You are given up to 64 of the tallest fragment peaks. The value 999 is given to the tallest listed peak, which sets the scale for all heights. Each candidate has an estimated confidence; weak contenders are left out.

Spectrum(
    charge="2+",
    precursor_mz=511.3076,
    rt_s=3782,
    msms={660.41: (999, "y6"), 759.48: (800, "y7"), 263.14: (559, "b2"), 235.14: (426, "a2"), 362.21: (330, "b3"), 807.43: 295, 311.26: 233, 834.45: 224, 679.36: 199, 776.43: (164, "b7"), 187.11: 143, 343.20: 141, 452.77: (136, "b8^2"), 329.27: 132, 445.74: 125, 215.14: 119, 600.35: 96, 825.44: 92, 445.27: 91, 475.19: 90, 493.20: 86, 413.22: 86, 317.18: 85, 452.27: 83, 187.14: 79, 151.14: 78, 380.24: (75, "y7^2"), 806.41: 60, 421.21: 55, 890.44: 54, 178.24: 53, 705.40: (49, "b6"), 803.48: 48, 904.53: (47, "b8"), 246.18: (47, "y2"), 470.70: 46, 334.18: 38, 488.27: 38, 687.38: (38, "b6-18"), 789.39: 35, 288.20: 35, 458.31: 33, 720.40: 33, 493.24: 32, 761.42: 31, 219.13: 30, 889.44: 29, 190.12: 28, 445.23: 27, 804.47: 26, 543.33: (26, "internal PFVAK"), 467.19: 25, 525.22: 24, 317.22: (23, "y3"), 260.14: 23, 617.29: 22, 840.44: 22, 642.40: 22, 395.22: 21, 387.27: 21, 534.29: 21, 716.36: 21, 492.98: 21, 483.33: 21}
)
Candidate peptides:
1. YVVPFVAKV, very high
Modifications: none; Chemical formula: C52H80N10O11; Calculated mass: 1020.6008 Da; Bond coverage: 5 of 8; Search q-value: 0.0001; Protein match: CCR4-NOT transcription complex subunit 1 (CNOT1, A5YKK6); Location: 1234-1242; Residues whose order the peaks leave open: Y1-V2, P4-V6

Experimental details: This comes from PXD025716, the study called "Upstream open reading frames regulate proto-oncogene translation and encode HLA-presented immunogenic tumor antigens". The sample was sourced from Homo sapiens. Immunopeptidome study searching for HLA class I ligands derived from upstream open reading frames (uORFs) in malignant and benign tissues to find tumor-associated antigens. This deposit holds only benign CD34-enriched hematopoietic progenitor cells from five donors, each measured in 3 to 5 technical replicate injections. Digestion: none; peptides measured without protease treatment. Fragmented by CID.